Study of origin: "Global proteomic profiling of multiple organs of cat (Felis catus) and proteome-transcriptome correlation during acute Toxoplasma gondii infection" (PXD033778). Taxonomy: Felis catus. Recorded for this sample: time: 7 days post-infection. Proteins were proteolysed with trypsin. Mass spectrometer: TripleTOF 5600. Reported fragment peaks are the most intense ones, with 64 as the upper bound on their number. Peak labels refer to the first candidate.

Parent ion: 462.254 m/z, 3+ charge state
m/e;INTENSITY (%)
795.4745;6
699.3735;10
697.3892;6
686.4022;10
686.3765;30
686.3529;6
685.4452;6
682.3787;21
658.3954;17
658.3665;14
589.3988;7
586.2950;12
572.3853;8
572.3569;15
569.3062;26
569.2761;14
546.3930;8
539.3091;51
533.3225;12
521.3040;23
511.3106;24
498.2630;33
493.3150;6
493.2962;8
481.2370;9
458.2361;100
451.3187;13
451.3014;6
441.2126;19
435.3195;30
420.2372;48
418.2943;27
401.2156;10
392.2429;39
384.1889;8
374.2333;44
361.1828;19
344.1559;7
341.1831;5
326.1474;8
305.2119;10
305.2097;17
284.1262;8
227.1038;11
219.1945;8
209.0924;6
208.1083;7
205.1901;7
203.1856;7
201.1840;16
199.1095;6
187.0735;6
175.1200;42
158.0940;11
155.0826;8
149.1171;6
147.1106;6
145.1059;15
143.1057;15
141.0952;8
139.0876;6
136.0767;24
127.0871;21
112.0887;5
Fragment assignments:
y1 +R	175.1200
y3 +GE	361.1828
y4 +P	458.2361
y5 +Q	586.2950
y6 +L	699.3735
b1 +[iTRAQ8plex]-S	392.2429
b2 +F	539.3091
b3 +F	686.3765
y1-NH3	158.0940
y3-NH3	344.1559
y4-NH3	441.2126
y5-NH3	569.2761
y6-H2O^2+	341.1831
b2-H2O	521.3040
a2	511.3106
a3	658.3954
internal PG-CO	127.0871
internal PG	155.0826
cleaved tag	305.2119
Sequence: [iTRAQ8plex]-SFFLQPGER
Reliability: near certain, 99%
Modified residues: an iTRAQ 8-plex tag on the N-terminus; Molecular formula: C57[13C]7H97N16[15N]O17; Share of listed intensity explained: 44%; Bonds covered: 7 of 8; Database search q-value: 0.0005